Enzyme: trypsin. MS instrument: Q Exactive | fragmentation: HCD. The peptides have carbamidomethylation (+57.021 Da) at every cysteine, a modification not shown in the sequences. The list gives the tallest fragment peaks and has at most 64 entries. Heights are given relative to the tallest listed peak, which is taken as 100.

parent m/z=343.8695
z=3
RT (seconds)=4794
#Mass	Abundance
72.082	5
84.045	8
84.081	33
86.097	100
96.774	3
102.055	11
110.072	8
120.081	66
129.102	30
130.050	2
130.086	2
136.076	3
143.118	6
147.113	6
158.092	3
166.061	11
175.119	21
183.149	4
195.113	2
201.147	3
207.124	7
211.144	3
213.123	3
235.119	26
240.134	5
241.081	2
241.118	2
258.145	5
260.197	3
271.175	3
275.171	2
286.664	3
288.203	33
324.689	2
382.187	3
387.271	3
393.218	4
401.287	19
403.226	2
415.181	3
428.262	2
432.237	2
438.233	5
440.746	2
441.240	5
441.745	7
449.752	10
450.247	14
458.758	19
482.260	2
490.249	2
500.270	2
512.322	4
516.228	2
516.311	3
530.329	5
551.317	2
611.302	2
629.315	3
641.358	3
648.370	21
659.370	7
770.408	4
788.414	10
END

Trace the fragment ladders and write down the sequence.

The precursor at m/z 343.8695 with charge 3+ has a neutral mass of 1028.587 Da.

y series, read from the C-terminus, starting from water plus a proton (19.018):
y1 175.119: +156.101 = R
y2 288.203: +113.084 = L/I
y3 401.287: +113.084 = L/I
y4 530.329: +129.042 = E
y5 659.370: +129.041 = E
y6 788.414: +129.044 = E
Step from the last y ion to MH+: 241.18 = a gap consistent with K + L/I

b series, N-terminal end first, starting from the mass of a proton (1.007):
b(n) 500.270: +499.263 = a gap of unknown composition
b(n) 629.315: +129.045 = E
Gap from the last b ion to MH+ - H2O: 382.27 = a gap of unknown composition

These singly charged ions give only part of the sequence: <gap 241.18>EEELLR. Each L may be isoleucine.

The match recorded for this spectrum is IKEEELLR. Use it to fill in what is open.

The gap of 241.18 is IK, calculated 241.179.
The whole peptide comes to 1028.587 Da, against 1028.587 measured.

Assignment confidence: 99%
Peak labels: y1 +R = 175.119, y2 +L = 288.203, y3 +L = 401.287, y3++ = 201.147, y4 +E = 530.329, y5 +E = 659.370, y6 +E = 788.414, y7++ +K = 458.758, b4 = 500.270, b5 +E = 629.315, y1-NH3 = 158.092, y2-NH3 = 271.175, y4-H2O = 512.322, y5-H2O = 641.358, y6-H2O = 770.408, y7-H2O++ = 449.752, y7-NH3++ = 450.247, b4-H2O = 482.260, b5-H2O = 611.302, KE-H2O internal = 240.134, KE internal = 258.145, KEEE internal = 516.228, Imm-E-H2O = 84.045, Imm-K-NH3 = 84.081, Imm-L/I = 86.097, Imm-E = 102.055
Further peaks fit a co-eluting peptide: FPHPIYQK/3 at m/z 343.86, with y1 = 147.113, y2 = 275.171, b3 = 382.187, y3 = 438.233, y4 = 551.317, y5 = 648.370